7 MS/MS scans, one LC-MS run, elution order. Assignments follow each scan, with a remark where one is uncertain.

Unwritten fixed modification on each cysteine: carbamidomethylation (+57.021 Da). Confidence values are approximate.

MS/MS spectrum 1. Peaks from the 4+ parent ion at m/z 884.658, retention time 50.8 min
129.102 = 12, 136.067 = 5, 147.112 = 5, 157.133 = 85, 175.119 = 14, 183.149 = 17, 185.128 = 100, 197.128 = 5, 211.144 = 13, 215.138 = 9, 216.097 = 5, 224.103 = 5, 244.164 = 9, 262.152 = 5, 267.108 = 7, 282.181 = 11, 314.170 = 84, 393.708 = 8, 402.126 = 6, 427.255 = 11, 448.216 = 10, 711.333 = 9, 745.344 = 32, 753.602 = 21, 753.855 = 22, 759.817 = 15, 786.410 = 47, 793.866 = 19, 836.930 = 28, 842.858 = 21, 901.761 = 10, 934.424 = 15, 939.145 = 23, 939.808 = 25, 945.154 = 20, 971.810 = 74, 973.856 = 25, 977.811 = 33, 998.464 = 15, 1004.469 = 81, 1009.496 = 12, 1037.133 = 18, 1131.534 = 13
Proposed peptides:
1) ALELPLAASSIPRPRT[+79.9663]PS[+79.9663]PESHRS[+79.9663]PAEGSER (35%)
2) ALELPLAAS[+79.9663]SIPRPRTPS[+79.9663]PESHRS[+79.9663]PAEGSER (20%)
3) ALELPLAASS[+79.9663]IPRPRTPS[+79.9663]PESHRS[+79.9663]PAEGSER (15%)
4) ALELPLAASSIPRPRT[+79.9663]PS[+79.9663]PES[+79.9663]HRSPAEGSER (5%)
The peaks do not settle the modification site.
Identified fragments for the first candidate:
m/z 175.12: y1
m/z 448.22: y4
m/z 745.34: y7
m/z 759.82: y13²⁺
m/z 1037.13: y27³⁺
m/z 185.13: b2
m/z 314.17: b3
m/z 427.26: b4
m/z 1009.50: b18²⁺
m/z 216.10: y4-NH3²⁺
m/z 842.86: y15-H3PO4²⁺
m/z 157.13: a2
m/z 183.15: internal LP-CO
m/z 211.14: internal LP
m/z 282.18: internal PLA

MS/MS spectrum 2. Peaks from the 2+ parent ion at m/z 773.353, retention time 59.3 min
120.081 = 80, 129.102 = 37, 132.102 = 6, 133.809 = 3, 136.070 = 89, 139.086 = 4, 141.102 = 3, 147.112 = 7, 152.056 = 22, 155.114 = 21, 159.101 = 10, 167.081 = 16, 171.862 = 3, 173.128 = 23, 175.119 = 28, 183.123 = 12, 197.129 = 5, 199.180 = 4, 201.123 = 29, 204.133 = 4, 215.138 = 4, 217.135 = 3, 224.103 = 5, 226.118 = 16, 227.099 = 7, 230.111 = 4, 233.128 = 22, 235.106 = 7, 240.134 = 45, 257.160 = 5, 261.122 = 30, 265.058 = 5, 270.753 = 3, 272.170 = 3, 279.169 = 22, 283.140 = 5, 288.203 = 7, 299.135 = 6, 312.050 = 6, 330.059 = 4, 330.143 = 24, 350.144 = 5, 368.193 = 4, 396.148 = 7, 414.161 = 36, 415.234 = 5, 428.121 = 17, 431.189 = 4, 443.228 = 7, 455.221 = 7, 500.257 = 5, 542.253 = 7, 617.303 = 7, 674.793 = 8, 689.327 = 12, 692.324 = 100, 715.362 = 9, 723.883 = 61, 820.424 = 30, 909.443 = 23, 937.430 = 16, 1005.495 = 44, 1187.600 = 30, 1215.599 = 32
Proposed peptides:
1) YPS[+79.9663]LGQKPGGSDFL (99%)
Mods: phosphorylation on S3
Chemical formula: C67H101N16O24P
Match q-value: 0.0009
Identified fragments:
m/z 132.10: y1
m/z 279.17: y2
m/z 692.32: y7
m/z 820.42: y8
m/z 1005.50: y10
m/z 261.12: b2
m/z 428.12: b3
m/z 1187.60: y12-H3PO4
m/z 330.14: b3-H3PO4
m/z 443.23: b4-H3PO4
m/z 233.13: a2
m/z 299.14: internal PGGS
m/z 414.16: internal PGGSD
m/z 120.08: immonium F

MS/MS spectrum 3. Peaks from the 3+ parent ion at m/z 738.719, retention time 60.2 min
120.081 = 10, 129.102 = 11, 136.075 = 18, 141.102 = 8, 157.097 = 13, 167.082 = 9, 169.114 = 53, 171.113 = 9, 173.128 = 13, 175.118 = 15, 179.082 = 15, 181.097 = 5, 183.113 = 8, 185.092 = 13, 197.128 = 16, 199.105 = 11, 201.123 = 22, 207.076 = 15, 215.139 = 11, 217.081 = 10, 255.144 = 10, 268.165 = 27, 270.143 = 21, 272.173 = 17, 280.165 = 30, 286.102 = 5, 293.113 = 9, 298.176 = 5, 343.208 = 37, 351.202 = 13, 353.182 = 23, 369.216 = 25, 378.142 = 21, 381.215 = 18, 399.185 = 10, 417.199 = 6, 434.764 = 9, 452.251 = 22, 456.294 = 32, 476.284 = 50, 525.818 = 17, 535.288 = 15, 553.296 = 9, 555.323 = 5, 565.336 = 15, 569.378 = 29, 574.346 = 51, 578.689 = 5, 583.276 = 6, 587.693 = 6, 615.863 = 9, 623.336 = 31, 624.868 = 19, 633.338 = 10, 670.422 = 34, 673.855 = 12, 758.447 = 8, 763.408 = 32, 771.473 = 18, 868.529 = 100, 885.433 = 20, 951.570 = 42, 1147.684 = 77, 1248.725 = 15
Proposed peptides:
1) LSSEPSPAVTPVT[+79.9663]PTTLIAPR (99%)
Mods: phosphorylation on T13
Chemical formula: C95H161N24O34P
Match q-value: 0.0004
Identified fragments:
m/z 175.12: y1
m/z 272.17: y2
m/z 343.21: y3
m/z 456.29: y4
m/z 569.38: y5
m/z 670.42: y6
m/z 771.47: y7
m/z 868.53: y8
m/z 434.76: y8²⁺
m/z 623.34: y11²⁺
m/z 673.86: y12²⁺
m/z 201.12: b2
m/z 417.20: b4
m/z 255.14: y2-NH3
m/z 951.57: y9-H3PO4
m/z 476.28: y9-H3PO4²⁺
m/z 525.82: y10-H3PO4²⁺
m/z 1147.68: y11-H3PO4
m/z 574.35: y11-H3PO4²⁺
m/z 1248.73: y12-H3PO4
m/z 624.87: y12-H3PO4²⁺
m/z 758.45: y15-H3PO4²⁺
m/z 183.11: b2-H2O
m/z 270.14: b3-H2O
m/z 399.19: b4-H2O
m/z 583.28: b6-H2O
m/z 173.13: a2
m/z 157.10: internal PS-CO
m/z 167.08: internal PS-H2O
m/z 171.11: internal AV
m/z 185.09: internal PS
m/z 197.13: internal PV
m/z 215.14: internal TL
m/z 217.08: internal SE
m/z 268.17: internal PAV
m/z 280.17: internal VTP-H2O
m/z 298.18: internal VTP
m/z 353.18: internal PSPA
m/z 369.22: internal PAVT
m/z 378.14: internal PVT[+79.9663]
m/z 452.25: internal PSPAV
m/z 553.30: internal PSPAVT
m/z 565.34: internal PAVTPV

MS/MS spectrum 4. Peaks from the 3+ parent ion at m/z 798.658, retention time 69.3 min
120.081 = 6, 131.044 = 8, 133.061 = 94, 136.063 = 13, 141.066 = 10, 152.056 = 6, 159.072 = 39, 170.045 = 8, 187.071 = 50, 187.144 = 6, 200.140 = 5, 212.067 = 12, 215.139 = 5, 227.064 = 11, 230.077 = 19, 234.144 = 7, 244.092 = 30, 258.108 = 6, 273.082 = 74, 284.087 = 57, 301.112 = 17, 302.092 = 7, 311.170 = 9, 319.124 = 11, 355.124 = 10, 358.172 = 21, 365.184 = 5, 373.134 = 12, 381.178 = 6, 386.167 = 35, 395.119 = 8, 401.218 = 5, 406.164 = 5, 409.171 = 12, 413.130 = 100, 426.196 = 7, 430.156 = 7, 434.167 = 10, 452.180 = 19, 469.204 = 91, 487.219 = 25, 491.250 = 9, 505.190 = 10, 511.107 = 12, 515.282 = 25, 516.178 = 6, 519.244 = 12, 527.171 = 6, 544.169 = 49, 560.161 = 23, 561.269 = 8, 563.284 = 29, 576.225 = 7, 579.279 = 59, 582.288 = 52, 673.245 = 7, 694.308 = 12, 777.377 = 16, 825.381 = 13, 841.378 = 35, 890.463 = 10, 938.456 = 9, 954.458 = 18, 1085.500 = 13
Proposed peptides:
1) [+43.0058]-DNLTLWTSENQGDEGDAGEGEN (40%)
Identified fragments:
m/z 133.06: y1
m/z 319.12: y3
m/z 505.19: y5
m/z 576.23: y6
m/z 273.08: b2
m/z 386.17: b3
m/z 487.22: b4
m/z 244.09: y2-H2O
m/z 301.11: y3-H2O
m/z 430.16: y4-H2O
m/z 673.25: y7-H2O
m/z 469.20: b4-H2O
m/z 582.29: b5-H2O
m/z 131.04: a1
m/z 358.17: a3
m/z 258.11: internal AGE
m/z 373.13: internal EGDA
m/z 401.22: internal TLW

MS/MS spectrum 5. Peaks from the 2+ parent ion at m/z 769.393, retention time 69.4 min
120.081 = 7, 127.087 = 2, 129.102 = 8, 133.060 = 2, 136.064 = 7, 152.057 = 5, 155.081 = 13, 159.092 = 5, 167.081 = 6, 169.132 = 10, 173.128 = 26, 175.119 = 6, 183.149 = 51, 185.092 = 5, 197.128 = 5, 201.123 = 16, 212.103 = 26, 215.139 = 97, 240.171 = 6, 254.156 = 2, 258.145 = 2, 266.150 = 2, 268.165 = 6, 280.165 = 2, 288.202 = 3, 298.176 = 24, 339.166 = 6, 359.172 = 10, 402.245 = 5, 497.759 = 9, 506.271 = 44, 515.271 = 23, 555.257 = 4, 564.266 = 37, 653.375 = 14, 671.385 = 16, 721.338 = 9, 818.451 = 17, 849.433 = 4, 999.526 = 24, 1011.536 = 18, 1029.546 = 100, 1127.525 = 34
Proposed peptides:
1) SLPLPNFS[+79.9663]SLNLR (55%)
2) SLPLPNFSS[+79.9663]LNLR (45%)
The peaks do not settle the modification site.
Identified fragments for the first candidate:
m/z 175.12: y1
m/z 288.20: y2
m/z 402.25: y3
m/z 1127.53: y9
m/z 564.27: y9²⁺
m/z 201.12: b2
m/z 298.18: b3
m/z 671.39: y6-H3PO4
m/z 818.45: y7-H3PO4
m/z 1029.55: y9-H3PO4
m/z 515.27: y9-H3PO4²⁺
m/z 555.26: y9-H2O²⁺
m/z 280.17: b3-H2O
m/z 173.13: a2
m/z 212.10: internal PN
m/z 359.17: internal PNF
m/z 120.08: immonium F

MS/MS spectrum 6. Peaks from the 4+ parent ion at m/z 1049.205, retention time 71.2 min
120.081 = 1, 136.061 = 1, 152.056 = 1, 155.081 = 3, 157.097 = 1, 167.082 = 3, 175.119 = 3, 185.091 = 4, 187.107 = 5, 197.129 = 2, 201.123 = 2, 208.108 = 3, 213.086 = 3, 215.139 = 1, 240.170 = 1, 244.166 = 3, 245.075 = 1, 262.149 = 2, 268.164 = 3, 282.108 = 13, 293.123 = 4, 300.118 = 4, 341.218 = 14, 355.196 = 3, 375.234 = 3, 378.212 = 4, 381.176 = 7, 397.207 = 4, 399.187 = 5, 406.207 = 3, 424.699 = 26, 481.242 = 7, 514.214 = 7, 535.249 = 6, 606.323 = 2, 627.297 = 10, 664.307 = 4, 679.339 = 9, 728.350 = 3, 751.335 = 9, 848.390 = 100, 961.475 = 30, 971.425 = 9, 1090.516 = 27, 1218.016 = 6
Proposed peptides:
1) DPSVDITQDLVDESEEERFDDM[+15.9949]SS[+79.9663]PGLELPSCELSR with an M+1 precursor (70%)
2) DPSVDITQDLVDESEEERFDDM[+15.9949]S[+79.9663]SPGLELPSCELSR with an M+1 precursor (10%)
3) DPSVDITQDLVDES[+79.9663]EEERFDDM[+15.9949]SSPGLELPSCELSR with an M+1 precursor (5%)
The peaks do not settle the modification site.
Identified fragments for the first candidate:
m/z 175.12: y1
m/z 262.15: y2
m/z 375.23: y3
m/z 664.31: y5
m/z 751.34: y6
m/z 848.39: y7
m/z 424.70: y7²⁺
m/z 961.48: y8
m/z 481.24: y8²⁺
m/z 1090.52: y9
m/z 679.34: y12²⁺
m/z 213.09: b2
m/z 300.12: b3
m/z 399.19: b4
m/z 514.21: b5
m/z 627.30: b6
m/z 728.35: b7
m/z 971.43: b9
m/z 1218.02: b21²⁺
m/z 282.11: b3-H2O
m/z 381.18: b4-H2O
m/z 185.09: a2
m/z 155.08: internal PG
m/z 187.11: internal SV
m/z 197.13: internal IT-H2O
m/z 201.12: internal LS
m/z 215.14: internal IT
m/z 245.08: internal DE
m/z 268.16: internal PGL
m/z 397.21: internal PGLE
m/z 120.08: immonium F

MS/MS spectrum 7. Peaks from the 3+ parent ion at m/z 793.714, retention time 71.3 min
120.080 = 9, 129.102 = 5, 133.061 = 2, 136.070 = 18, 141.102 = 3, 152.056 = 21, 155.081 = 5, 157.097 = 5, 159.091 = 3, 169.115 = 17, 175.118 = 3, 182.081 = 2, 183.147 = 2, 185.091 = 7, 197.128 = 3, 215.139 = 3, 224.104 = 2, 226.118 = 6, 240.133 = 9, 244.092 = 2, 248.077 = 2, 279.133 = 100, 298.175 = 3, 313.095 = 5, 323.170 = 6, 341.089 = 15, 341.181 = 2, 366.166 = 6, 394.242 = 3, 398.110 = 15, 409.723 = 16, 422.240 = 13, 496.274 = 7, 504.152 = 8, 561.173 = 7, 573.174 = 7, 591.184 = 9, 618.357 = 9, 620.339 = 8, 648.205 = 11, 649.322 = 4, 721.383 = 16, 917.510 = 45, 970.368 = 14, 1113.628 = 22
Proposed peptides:
1) SPLPTPGAPVPVPAATGPYY[+79.9663]SPY (50%)
2) SPLPTPGAPVPVPAAT[+79.9663]GPYYSPY (20%)
3) SPLPTPGAPVPVPAATGPY[+79.9663]YSPY (15%)
4) SPLPTPGAPVPVPAATGPYYS[+79.9663]PY (5%)
The peaks do not settle the modification site.
Identified fragments for the first candidate:
m/z 182.08: y1
m/z 279.13: y2
m/z 366.17: y3
m/z 185.09: b2
m/z 298.18: b3
m/z 496.27: b5
m/z 721.38: b8
m/z 917.51: b10
m/z 1113.63: b12
m/z 591.18: y4-H2O
m/z 157.10: a2
m/z 155.08: internal PG
m/z 197.13: internal PV
m/z 226.12: internal PGA
m/z 240.13: internal PAA
m/z 323.17: internal PGAP
m/z 341.18: internal PAAT
m/z 422.24: internal PGAPV
m/z 504.15: internal PYY[+79.9663]
m/z 561.17: internal GPYY[+79.9663]

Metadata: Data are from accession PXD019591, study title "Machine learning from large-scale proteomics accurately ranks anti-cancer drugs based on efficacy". Organism(s): Homo sapiens. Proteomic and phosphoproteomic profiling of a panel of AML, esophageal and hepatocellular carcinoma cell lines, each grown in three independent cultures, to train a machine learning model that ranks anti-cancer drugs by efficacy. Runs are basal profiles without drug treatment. Sample details: material: cancer cell line. The protease here was trypsin. Which instrument? Q Exactive Plus.